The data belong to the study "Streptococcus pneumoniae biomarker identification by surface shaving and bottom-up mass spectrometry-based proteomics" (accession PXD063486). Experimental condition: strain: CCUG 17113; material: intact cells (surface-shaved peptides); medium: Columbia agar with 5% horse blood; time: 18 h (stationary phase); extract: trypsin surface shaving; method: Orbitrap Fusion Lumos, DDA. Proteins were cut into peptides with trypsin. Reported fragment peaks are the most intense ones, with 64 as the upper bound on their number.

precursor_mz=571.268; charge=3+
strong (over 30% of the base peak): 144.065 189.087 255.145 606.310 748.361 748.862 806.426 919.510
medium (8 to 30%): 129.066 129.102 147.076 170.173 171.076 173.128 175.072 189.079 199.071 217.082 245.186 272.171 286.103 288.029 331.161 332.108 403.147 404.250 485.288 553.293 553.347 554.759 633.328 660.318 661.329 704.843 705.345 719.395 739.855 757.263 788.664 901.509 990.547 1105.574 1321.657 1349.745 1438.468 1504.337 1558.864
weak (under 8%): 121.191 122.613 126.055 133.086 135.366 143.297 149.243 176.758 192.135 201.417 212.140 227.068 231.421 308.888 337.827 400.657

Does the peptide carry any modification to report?
No.

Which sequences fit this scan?
#1 DTSSSEDALSISDKEK (99%)

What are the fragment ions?
y1-H2O	129.10
int. SS-CO	147.08
int. SS	175.07
a2	189.09
b2-H2O	199.07
b2	217.08
b3-H2O	286.10
int. SDK	331.16
int. SED	332.11
int. SEDA	403.15
y3	404.25
y10(2+)	553.29
y5	606.31
y12(2+)	661.33
y13(2+)	704.84
y13(2+) M+1	705.35
y6	719.40
y14(2+)	748.36
y14(2+) M+1	748.86
y7	806.43
y8	919.51
y9	990.55
y10	1105.57
y12	1321.66